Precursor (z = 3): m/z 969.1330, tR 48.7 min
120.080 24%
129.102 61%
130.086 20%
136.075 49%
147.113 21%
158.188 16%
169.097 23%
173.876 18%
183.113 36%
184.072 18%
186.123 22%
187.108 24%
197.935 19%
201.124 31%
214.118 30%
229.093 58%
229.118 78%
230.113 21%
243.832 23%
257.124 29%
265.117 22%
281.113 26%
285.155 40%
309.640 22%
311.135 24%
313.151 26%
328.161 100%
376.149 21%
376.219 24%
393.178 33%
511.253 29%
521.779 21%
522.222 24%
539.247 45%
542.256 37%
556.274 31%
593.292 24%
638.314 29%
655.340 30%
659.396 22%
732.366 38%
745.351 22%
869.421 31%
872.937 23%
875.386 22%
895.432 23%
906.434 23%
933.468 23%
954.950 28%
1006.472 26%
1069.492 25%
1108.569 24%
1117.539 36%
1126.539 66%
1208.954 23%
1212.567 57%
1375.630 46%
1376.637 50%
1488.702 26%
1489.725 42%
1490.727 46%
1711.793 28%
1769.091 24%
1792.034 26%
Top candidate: LDVNNVIETYQQLYNQTHNQNTQK
Posterior probability: 0.90
PTMs: none | Monoisotopic mass: 2904.4002 Da | Intensity explained: 44% | Bond coverage: 11 of 23 | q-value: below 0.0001 | Stretches of unproven order: L1-D2, V3-N5, E8-Q12, N15-T17, N19-N21, T22-Q23
Ions assigned: 129.102 is y1-H2O, 130.086 is y1-NH3, 136.075 is immonium Y, 147.113 is y1, 201.124 is a2, 229.118 is b2, 328.161 is int. VNN, 376.219 is y3, 393.178 is int. TYQ, 522.222 is int. ETYQ, 539.247 is b5-NH3, 556.274 is b5, 638.314 is b6-NH3, 655.340 is b6, 732.366 is y6, 869.421 is y7, 1069.492 is y17++, 1117.539 is y18-NH3++, 1212.567 is y10, 1375.630 is y11, 1376.637 is y11 iso1, 1488.702 is y12

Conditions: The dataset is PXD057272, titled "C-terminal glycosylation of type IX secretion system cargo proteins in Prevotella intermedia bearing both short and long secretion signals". Species of origin: Prevotella intermedia ATCC 25611 = DSM 20706. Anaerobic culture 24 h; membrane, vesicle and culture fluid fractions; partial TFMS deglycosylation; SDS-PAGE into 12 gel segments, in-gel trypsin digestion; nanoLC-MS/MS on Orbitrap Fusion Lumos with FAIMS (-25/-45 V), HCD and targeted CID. Recorded for this sample: strain: ATCC 25611; medium: brain-heart infusion and tryptic soy broth with hemin, vitamin K and cysteine; time: 24 h growth. Protease used: trypsin. The experiment used Orbitrap Fusion Lumos as its mass spectrometer.